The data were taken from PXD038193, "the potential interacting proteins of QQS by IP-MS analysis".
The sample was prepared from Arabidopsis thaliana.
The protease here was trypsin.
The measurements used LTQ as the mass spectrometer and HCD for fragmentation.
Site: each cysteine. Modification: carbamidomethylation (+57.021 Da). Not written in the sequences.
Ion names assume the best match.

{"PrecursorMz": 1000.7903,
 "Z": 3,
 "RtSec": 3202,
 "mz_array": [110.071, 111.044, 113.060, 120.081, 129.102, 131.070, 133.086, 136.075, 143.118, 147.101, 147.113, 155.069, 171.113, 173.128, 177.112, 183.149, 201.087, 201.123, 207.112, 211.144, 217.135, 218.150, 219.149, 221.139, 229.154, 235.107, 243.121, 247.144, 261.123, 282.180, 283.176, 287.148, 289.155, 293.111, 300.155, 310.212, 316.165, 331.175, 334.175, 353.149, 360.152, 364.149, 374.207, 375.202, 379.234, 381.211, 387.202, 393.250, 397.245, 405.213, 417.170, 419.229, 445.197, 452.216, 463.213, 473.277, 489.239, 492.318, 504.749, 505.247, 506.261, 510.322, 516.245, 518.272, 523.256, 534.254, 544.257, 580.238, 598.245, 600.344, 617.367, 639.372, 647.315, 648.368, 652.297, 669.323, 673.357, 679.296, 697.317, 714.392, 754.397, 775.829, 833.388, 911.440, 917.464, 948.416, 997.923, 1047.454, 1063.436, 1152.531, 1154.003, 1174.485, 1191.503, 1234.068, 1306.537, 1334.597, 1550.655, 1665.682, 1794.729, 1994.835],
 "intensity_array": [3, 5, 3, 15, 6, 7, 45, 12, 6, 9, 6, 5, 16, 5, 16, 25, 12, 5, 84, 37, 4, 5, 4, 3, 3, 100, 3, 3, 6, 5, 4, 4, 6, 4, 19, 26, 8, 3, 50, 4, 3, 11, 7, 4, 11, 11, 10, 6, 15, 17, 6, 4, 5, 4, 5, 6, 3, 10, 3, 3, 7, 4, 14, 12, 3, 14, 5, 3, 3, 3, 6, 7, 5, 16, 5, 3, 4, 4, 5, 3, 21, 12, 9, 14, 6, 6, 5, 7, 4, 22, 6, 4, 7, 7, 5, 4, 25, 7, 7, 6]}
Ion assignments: [(147.11, "y1 +K"), (218.15, "y2 +A"), (381.21, "y3 +Y"), (518.27, "y4 +H"), (647.32, "y5 +E"), (833.39, "y6 +W"), (948.42, "y7 +D"), (1063.44, "y8 +D"), (1191.50, "y9 +Q"), (1306.54, "y10 +D"), (1550.66, "y12 +PF"), (775.83, "y12 2+"), (1665.68, "y13 +D"), (1794.73, "y14 +E"), (1994.84, "y16 +SI"), (997.92, "y16 2+"), (1047.45, "y17 2+ +V"), (1152.53, "y19 2+ +PI"), (1234.07, "y20 2+ +Y"), (235.11, "b2 +SF"), (334.18, "b3 +V"), (405.21, "b4 +A"), (534.25, "b5 +E"), (697.32, "b6 +Y"), (129.10, "y1-H2O"), (201.12, "y2-NH3"), (1174.49, "y9-NH3"), (316.17, "b3-H2O"), (387.20, "b4-H2O"), (516.25, "b5-H2O"), (207.11, "a2"), (506.26, "a5"), (669.32, "a6"), (143.12, "internal VA-CO"), (171.11, "internal VA"), (183.15, "internal PI-CO"), (201.09, "internal AE"), (211.14, "internal PI"), (219.15, "internal FV-CO"), (247.14, "internal FV"), (261.12, "internal YP"), (293.11, "internal EY"), (300.16, "internal VAE"), (310.21, "internal PIV"), (360.15, "internal DPF"), (364.15, "internal AEY"), (374.21, "internal YPI"), (397.25, "internal PIVS"), (473.28, "internal YPIV"), (639.37, "internal PIVSIE"), (110.07, "H immonium"), (120.08, "F immonium"), (136.08, "Y immonium")]
First choice: SFVAEYPIVSIEDPFDQDDWEHYAK
P(correct): 0.99
Modifications: none
Molecular formula: C139H190N30O45
Precursor mass error: -0.4 ppm
Neutral mass: 2999.349 Da
Stretches of unproven order: S1-F2, P7-I8, S10-I11, P14-F15